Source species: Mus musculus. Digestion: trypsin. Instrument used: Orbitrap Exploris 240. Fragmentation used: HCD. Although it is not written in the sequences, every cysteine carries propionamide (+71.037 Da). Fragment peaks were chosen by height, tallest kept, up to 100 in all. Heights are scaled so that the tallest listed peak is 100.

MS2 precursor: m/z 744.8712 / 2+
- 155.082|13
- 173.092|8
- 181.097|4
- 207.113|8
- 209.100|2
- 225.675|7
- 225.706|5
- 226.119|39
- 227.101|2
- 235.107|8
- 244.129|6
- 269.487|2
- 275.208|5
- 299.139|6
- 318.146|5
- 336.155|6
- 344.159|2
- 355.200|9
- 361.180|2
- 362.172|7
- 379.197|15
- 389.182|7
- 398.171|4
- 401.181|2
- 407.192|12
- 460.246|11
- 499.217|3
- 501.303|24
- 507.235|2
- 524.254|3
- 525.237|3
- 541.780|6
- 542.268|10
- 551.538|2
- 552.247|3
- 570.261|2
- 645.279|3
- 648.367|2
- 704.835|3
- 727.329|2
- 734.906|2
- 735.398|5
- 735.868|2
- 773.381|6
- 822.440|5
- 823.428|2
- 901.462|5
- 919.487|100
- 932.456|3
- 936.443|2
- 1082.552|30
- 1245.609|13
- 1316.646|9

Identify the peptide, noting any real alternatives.
ATAYYPSSFPEKK (prob. 99%)

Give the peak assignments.
155.082 is b2-H2O; 173.092 is b2; 207.113 is AY-CO internal; 226.119 is b3-H2O; 227.101 is PE internal; 235.107 is AY internal; 244.129 is b3; 275.208 is y2; 318.146 is TAY-H2O internal; 336.155 is TAY internal; 355.200 is PEK internal; 379.197 is a4; 389.182 is b4-H2O; 398.171 is AYY internal; 407.192 is b4; 460.246 is y8^2+; 499.217 is TAYY internal; 501.303 is y4; 541.780 is y9^2+; 552.247 is b5-H2O; 570.261 is b5; 648.367 is y5; 735.398 is y6; 735.868 is p-H2O^2+; 822.440 is y7; 901.462 is y8-H2O; 919.487 is y8; 1082.552 is y9; 1245.609 is y10; 1316.646 is y11

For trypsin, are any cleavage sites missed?
Total missed: 1 (after K12).

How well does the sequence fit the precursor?
The calculated value is m/z 744.8721, and the resulting error is -1.2 ppm.

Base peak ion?
The signal at m/z 919.487 is annotated y8: the last 8 residues (PSSFPEKK), charge 1+.

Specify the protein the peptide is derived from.
Transmembrane protein 119 (Tmem119, Q8R138), residues 119 to 131.